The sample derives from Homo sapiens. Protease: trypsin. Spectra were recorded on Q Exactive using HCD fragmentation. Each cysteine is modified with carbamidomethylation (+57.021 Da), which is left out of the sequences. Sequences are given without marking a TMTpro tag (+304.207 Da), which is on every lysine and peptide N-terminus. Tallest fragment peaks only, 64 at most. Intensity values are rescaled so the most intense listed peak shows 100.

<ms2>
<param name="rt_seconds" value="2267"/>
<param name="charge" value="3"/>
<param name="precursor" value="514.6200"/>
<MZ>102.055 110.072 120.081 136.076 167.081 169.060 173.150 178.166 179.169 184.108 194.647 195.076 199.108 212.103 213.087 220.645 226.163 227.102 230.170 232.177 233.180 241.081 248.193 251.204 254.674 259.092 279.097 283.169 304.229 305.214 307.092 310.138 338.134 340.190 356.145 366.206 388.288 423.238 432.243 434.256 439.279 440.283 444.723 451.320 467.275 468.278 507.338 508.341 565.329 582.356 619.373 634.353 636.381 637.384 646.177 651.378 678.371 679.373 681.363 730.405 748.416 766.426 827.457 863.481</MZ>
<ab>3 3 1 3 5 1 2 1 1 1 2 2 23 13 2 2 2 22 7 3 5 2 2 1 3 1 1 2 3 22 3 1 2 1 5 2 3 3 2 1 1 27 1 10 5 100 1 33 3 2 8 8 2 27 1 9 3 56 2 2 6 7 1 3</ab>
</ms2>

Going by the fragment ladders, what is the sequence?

The 3+ precursor at m/z 514.6200 corresponds to a neutral mass of 1540.838 Da.

y ladder from the C-terminus, baseline water + proton = 19.018:
y1 451.320: +432.302 = K(+304.21)
y2 508.341: +57.021 = G
y3 637.384: +129.043 = E
y4 766.426: +129.042 = E
y5 863.481: +97.055 = P
Last y ion to MH+: 678.36 = a gap (residues unknown)

Start at 1.007 (a proton) and follow the b series from the N-terminus:
b1 468.278: +467.271 = Y with the terminal +304.21
b2 565.329: +97.051 = P
b3 679.373: +114.044 = N

We match the spectrum to YPNPEEGK, calculated mass 1540.838 Da.

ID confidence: confident
Matched peaks: 102.055 Imm-E | 136.076 Imm-Y | 184.108 int(PN-CO) | 199.108 int(PE-CO) | 212.103 int(PN) | 226.163 y(1)^2 | 227.102 int(PE) | 241.081 int(EE-H2O) | 254.674 y(2)^2 | 259.092 int(EE) | 305.214 cleaved tag | 338.134 int(PEE-H2O) | 356.145 int(PEE) | 423.238 y(5)-H2O^2 | 432.243 y(5)^2 | 440.283 a(1) | 451.320 y(1) | 468.278 b(1) | 508.341 y(2) | 565.329 b(2) | 619.373 y(3)-H2O | 637.384 y(3) | 651.378 a(3) | 679.373 b(3) | 748.416 y(4)-H2O | 766.426 y(4) | 863.481 y(5)